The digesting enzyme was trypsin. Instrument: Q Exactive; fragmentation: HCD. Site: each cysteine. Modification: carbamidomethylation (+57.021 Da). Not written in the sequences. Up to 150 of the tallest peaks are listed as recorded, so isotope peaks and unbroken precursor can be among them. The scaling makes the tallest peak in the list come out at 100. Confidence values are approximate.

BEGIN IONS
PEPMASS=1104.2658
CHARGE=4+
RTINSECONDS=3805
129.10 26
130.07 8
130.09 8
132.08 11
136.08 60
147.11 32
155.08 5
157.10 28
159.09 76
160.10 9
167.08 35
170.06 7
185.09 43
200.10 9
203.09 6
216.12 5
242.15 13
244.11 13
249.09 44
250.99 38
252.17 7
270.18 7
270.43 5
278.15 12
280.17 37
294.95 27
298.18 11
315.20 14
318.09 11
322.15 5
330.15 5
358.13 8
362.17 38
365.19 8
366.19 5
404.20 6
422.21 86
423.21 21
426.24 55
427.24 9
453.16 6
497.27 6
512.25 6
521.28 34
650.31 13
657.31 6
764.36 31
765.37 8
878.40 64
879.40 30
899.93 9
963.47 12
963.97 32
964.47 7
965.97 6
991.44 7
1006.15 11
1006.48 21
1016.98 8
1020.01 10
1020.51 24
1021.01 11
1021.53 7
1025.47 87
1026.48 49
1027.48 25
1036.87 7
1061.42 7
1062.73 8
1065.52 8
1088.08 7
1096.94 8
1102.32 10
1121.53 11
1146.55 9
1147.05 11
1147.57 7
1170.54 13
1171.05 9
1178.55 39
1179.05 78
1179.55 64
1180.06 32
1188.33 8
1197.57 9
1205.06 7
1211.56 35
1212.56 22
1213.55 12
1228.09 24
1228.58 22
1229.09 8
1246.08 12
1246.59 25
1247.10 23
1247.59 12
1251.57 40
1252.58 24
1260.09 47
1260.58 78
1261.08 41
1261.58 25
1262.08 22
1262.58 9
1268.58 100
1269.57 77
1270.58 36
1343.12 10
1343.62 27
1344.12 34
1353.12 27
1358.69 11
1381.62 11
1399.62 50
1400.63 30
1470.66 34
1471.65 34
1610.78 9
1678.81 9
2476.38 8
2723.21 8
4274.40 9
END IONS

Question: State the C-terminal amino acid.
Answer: Lysine (K).

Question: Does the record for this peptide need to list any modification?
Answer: Yes: oxidation on M1.

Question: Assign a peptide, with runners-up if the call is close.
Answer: M(ox)TIFEKENFIGRQWEISDDYPSLQAMGWFNNEVGSMK, 99%

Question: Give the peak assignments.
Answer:
129.10  y1-H2O
130.09  y1-NH3
136.08  imm Y
147.11  y1
157.10  int(VG)
159.09  imm W
160.10  imm W isotope
185.09  b2-CH4SO
200.10  int(QA)
203.09  int(AM)
216.12  int(GW-CO)
242.15  int(LQ)
244.11  int(GW)
249.09  b2
278.15  y2
298.18  b3-CH4SO
318.09  int(SDD)
358.13  int(NNE)
362.17  b3
365.19  y3
404.20  y4-H2O
422.21  y4
423.21  y4 isotope
426.24  int(PSLQ)
497.27  int(PSLQA)
521.28  y5
650.31  y6
764.36  y7
765.37  y7 isotope
878.40  y8
879.40  y8 isotope
963.47  b15++
991.44  b8-H2O
1020.01  b16++
1020.51  b16++ isotope
1021.01  b16++ 2nd isotope
1025.47  y9
1026.48  y9 isotope
1027.48  y9 2nd isotope
1178.55  b19++
1179.05  b19++ isotope
1179.55  b19++ 2nd isotope
1180.06  b19++ 3rd isotope
1211.56  y10
1212.56  y10 isotope
1251.57  y11-NH3
1252.58  y11-NH3 isotope
1260.09  b20++
1268.58  y11
1269.57  y11 isotope
1270.58  y11 2nd isotope
1343.12  b22-H2O++
1343.62  b22-NH3++
1344.12  b22-NH3++ isotope
1381.62  y12-H2O
1399.62  y12
1400.63  y12 isotope
1470.66  y13
1610.78  b13